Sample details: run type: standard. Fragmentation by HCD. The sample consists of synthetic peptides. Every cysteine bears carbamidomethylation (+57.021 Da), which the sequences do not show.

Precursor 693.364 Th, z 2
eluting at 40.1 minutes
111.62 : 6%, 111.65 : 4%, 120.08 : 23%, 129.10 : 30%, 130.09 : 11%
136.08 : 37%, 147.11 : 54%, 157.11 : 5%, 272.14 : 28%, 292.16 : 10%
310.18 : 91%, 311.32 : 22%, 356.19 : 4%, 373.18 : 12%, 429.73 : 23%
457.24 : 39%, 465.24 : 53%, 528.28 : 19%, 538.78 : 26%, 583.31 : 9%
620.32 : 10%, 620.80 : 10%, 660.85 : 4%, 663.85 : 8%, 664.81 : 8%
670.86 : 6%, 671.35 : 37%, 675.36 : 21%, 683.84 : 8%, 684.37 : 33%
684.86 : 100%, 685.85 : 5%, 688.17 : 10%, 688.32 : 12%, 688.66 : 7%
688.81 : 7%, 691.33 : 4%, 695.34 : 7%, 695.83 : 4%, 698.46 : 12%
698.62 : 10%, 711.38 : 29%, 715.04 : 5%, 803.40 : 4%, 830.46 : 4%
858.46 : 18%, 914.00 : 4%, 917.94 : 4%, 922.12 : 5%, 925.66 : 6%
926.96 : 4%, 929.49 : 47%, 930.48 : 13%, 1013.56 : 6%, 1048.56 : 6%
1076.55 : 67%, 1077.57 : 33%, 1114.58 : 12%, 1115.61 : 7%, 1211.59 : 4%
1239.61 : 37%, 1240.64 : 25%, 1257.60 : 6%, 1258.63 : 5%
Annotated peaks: y1+ +K (147.11), y2+ +Y (310.18), y3+ +F (457.24), y4+ +A (528.28), y5+ +F (675.36), y6+ +Q (803.40), y8+ +PL (1013.56), y9+ +T (1114.58), b2+ +RD (272.14), b3+ +T (373.18), b5+ +PL (583.31), b5++ (292.16), b6+ +Q (711.38), b6++ (356.19), b7+ +F (858.46), b7++ (429.73), b8+ +A (929.49), b8++ (465.24), b9+ +F (1076.55), b9++ (538.78), b10+ +Y (1239.61), b10++ (620.32), y1-H2O+ (129.10), y1-NH3+ (130.09), y10-H2O+ (1211.59), a7+ (830.46), a9+ (1048.56), prec-H2O++ (684.37), prec-NH3++ (684.86), immonium F (120.08), immonium Y (136.08)
Suggested sequence: RDTPLQFAFYK - near certain, 99%
PTMs: none | Calculated monoisotopic mass: 1384.7139 Da | Explained intensity: 73% | Backbone bonds with an ion: 8 of 10 | Precursor neutral mass: 1384.713 Da | Residues the ladder does not order: R1-D2, P4-L5